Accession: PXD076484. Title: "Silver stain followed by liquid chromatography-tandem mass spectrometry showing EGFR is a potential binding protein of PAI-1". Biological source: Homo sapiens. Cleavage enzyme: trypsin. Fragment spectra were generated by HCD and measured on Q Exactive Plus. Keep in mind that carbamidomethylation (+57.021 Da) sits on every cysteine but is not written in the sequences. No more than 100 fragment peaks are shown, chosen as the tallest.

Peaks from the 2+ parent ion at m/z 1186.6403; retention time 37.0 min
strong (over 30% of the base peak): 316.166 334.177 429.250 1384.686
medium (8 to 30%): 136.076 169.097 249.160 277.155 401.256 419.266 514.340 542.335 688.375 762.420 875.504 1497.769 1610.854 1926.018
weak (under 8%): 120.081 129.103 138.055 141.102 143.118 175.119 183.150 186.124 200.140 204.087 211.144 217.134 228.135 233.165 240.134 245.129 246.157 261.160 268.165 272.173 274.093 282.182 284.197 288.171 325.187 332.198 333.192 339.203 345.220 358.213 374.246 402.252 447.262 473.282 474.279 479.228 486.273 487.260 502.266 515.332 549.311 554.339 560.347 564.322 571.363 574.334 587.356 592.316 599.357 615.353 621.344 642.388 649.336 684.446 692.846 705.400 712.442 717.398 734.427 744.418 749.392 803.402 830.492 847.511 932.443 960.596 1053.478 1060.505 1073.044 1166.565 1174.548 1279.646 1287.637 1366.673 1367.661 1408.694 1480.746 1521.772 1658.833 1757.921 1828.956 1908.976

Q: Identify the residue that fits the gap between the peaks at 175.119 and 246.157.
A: The gap comes to 71.038. The residue that fits is alanine (A), residue mass 71.037.

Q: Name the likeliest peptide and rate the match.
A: YLGLPAFLLPLNQEDNTNLAR
Confidence in the match: 99%

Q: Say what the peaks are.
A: 1384.686 y12, 334.177 b3, 429.250 b4-H2O, 316.166 b3-H2O, 1926.018 y17, 277.155 b2, 1497.769 y13, 688.375 y6, 249.160 a2, 169.097 internal PA, 419.266 a4, 542.335 internal PAFLL, 136.076 Imm-Y, 1610.854 y14, 762.420 b7, 875.504 b8, 175.119 y1, 1367.661 y12-NH3, 1757.921 y15, 1174.548 y10, 734.427 a7, 692.846 y12++, 447.262 b4, 803.402 y7, 120.081 Imm-F, 932.443 y8, 261.160 internal FL, 847.511 a8, 141.102 internal PA-CO, 1060.505 y9, 1287.637 y11, 473.282 y4, 246.157 y2, 284.197 internal LGL, 325.187 internal PLN, 339.203 internal GLPA, 1828.956 y16, 211.144 internal LP, 200.140 internal LN-CO, 1366.673 y12-H2O, 183.150 internal LP-CO, 574.334 y5, 615.353 b6, 1480.746 y13-NH3, 282.182 internal LPA, 233.165 internal FL-CO, 268.165 internal GLP, 587.356 a6, 749.392 y13++, 374.246 internal FLL, 228.135 internal LN, 332.198 internal AFL, 1908.976 y17-NH3

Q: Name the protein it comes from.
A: Protein arginine N-methyltransferase 5 (PRMT5, O14744), residues 116 to 136.

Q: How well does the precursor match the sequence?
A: From the calculated m/z, 1186.6341, an error of +5.2 ppm follows.

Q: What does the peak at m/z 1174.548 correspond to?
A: Identity of m/z 1174.548: y10 - the last 10 residues (NQEDNTNLAR), charge 1+.

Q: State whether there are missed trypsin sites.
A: Zero missed sites.